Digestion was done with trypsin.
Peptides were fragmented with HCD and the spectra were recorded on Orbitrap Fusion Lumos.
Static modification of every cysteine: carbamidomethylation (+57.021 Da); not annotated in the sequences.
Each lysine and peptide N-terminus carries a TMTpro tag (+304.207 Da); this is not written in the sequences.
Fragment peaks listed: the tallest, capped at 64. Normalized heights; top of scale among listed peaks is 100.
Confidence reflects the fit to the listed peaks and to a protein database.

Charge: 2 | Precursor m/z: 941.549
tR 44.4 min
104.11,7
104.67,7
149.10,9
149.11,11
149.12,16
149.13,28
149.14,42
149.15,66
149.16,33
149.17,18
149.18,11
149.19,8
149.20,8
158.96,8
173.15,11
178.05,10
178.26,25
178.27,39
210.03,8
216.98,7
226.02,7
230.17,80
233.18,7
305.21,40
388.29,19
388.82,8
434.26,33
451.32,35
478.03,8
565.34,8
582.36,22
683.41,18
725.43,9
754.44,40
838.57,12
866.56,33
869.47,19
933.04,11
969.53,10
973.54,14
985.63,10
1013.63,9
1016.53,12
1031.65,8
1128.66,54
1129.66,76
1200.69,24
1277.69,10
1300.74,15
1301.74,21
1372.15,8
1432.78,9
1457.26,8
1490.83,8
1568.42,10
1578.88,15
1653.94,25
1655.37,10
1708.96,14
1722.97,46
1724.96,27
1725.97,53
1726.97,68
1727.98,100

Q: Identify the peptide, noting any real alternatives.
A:
1) EKFDATMK (99%)

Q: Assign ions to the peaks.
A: y1 (451.32), y2 (582.36), y3 (683.41), y4 (754.44), y5 (869.47), y6 (1016.53), b1 (434.26), b2 (866.56), b3 (1013.63), b4 (1128.66), b6 (1300.74), y2-NH3 (565.34), a2 (838.57), a3 (985.63), precursor-NH3^2 (933.04), whole tag (305.21), b6 isotope (1301.74)

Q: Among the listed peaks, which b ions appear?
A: b1, b2, b3, b4 and b6.

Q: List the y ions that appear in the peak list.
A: y1, y2, y3, y4, y5 and y6.

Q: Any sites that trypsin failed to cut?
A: Yes, 1; the enzyme did not cut after K2.